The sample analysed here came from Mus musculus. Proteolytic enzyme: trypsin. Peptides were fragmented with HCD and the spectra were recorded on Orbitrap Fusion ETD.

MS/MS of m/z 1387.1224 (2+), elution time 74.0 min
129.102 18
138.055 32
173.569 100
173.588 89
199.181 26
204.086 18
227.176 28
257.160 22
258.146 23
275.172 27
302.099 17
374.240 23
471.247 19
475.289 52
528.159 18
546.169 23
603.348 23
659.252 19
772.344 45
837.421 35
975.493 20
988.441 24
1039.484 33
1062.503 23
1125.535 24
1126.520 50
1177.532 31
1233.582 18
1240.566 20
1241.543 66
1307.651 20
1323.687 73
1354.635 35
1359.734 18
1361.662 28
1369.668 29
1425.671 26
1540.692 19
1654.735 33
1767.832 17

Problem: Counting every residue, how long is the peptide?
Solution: Residue count: 25.

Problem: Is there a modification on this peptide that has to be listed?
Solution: Yes, as follows: deamidation on N18 and oxidation on M20.

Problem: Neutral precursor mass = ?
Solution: That works out to 2772.230 Da: (m/z − 1.00728) × 2.

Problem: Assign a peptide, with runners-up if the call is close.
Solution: LLEDGEDFSLNDALDSSN(deam)SM(ox)QTVQK
Conf.: 0.98

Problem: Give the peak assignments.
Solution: 129.102 = y(1)-H2O+, 199.181 = a(2)+, 227.176 = b(2)+, 258.146 = y(2)-NH3+, 275.172 = y(2)+, 302.099 = EDG internal, 374.240 = y(3)+, 471.247 = b(4)+, 475.289 = y(4)+, 603.348 = y(5)+, 772.344 = b(7)+, 837.421 = y(7)+, 988.441 = b(9)-H2O+, 1039.484 = y(9)+, 1126.520 = y(10)+, 1233.582 = b(11)+, 1241.543 = y(11)+, 1354.635 = y(12)+, 1361.662 = y(13)-CH4SO+, 1425.671 = y(13)+, 1540.692 = y(14)+, 1654.735 = y(15)+, 1767.832 = y(16)+

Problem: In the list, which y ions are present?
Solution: y2, y3, y4, y5, y7, y9, y10, y11, y12, y13, y14, y15 and y16.

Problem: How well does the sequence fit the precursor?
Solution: Using the theoretical m/z of 1387.1215, one obtains an error of +0.7 ppm.

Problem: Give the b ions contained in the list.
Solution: b2, b4, b7 and b11.